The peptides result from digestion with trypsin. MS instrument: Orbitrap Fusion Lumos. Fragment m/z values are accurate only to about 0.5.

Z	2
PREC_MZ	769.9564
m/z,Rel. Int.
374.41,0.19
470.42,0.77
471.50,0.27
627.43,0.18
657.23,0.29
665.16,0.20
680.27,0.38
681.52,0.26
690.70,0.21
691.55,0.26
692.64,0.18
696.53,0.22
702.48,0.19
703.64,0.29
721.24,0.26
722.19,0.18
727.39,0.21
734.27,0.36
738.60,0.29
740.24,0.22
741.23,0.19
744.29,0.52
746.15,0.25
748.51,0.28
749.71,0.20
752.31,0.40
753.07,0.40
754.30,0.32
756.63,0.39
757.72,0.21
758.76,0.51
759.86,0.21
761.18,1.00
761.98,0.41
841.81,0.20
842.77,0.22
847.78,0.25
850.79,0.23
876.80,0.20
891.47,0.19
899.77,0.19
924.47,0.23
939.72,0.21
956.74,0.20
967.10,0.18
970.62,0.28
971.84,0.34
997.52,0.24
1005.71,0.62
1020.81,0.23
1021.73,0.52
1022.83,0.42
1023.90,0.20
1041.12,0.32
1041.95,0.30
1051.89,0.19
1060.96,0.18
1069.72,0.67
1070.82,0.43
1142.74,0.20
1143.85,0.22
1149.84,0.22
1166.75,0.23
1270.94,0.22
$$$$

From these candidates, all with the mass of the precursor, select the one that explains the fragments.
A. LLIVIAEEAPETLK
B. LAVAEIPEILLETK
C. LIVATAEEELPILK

LIVATAEEELPILK, listed as C. Compare the matched b and y ions: 2 for A, 1 for B and 9 for C.

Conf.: secure, 99%
Annotated peaks:
470.42 y4
471.50 y4 iso1
657.23 y12^2
761.18 p-H2O^2
841.81 y7
956.74 b9
970.62 y8
1069.72 b10
1070.82 b10 iso1
1142.74 y10
1166.75 b11